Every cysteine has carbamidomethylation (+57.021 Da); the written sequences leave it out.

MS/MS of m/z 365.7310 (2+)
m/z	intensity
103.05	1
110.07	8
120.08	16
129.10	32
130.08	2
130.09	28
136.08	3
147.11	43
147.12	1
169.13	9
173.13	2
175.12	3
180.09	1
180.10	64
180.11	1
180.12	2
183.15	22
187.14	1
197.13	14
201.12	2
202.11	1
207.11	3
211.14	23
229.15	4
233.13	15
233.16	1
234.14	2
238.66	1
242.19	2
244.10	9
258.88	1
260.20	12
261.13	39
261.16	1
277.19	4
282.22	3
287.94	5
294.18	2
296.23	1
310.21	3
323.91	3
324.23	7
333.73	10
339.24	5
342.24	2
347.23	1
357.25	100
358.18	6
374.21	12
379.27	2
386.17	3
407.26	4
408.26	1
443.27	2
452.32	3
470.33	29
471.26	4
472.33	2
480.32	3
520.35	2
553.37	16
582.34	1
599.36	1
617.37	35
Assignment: KSSAPLK (prob. 75%) / other (prob. 25%)
Observed mass: 729.447 Da
Annotated peaks:
| m/z | ion |
|---|---|
| 147.11 | y1+ |
| 260.20 | y2+ |
| 357.25 | y3+ |
| 129.10 | y1-H2O+ |
| 130.09 | y1-NH3+ |
| 242.19 | y2-H2O+ |
| 339.24 | y3-H2O+ |

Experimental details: The biological source of the sample is Homo sapiens. Sample conditions: strain: VCaP; material: prostate cancer cell line. The digesting enzyme was trypsin. Instrument and fragmentation method: Q Exactive Plus, HCD.